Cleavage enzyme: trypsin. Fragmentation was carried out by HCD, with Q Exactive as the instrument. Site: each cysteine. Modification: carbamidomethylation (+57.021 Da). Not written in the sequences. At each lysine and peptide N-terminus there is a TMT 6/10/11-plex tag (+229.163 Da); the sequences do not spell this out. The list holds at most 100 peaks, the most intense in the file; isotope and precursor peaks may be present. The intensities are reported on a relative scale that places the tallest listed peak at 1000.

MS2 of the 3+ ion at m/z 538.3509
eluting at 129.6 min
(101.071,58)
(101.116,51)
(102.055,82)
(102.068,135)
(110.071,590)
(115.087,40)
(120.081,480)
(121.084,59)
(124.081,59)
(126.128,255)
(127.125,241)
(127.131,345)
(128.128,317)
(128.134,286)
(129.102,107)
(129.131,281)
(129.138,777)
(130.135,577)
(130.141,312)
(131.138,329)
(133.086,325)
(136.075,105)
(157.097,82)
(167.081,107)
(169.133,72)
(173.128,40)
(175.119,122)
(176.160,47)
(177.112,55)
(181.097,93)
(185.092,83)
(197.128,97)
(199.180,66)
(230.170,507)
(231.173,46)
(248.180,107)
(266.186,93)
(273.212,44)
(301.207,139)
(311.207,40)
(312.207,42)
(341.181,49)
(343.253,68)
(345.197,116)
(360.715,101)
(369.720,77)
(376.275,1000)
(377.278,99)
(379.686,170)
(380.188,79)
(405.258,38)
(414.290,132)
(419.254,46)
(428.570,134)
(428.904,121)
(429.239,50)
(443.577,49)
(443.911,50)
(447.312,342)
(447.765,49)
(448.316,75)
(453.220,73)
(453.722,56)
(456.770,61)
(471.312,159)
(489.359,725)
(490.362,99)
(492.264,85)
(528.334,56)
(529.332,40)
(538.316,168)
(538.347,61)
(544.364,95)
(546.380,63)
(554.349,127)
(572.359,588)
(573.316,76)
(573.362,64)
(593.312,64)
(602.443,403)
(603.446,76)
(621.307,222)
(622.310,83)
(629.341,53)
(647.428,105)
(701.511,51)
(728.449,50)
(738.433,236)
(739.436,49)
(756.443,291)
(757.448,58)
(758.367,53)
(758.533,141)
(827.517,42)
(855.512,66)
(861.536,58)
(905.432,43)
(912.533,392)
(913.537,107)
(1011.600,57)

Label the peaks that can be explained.
376.275 = y1, 129.138 = tag reporter, 489.359 = y2, 572.359 = b4, 130.135 = tag reporter, 230.170 = intact tag, 602.443 = y3, 912.533 = b8, 127.131 = tag reporter, 131.138 = tag reporter, 128.128 = tag reporter, 130.141 = tag reporter, 756.443 = b6, 128.134 = tag reporter, 129.131 = tag reporter, 126.128 = tag reporter, 127.125 = tag reporter, 738.433 = b6-18, 471.312 = b3, 758.533 = y5, 301.207 = b1, 414.290 = b2, 554.349 = b4-18, 913.537 = b8+i, 490.362 = y2+i, 377.278 = y1+i, 544.364 = a4, 603.446 = y3+i, 855.512 = b7, 573.362 = b4+i, 538.347 = p^3, 757.448 = b6+i, 1011.600 = b9, 701.511 = y4, 728.449 = a6, 739.436 = b6-18+i, 341.181 = int. PSVG, 231.173 = intact tag+i, 273.212 = a1, 827.517 = a7

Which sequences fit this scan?
AIGTPSVGVLLK - 99%

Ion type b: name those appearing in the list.
b1, b2, b3, b4, b6, b7, b8 and b9.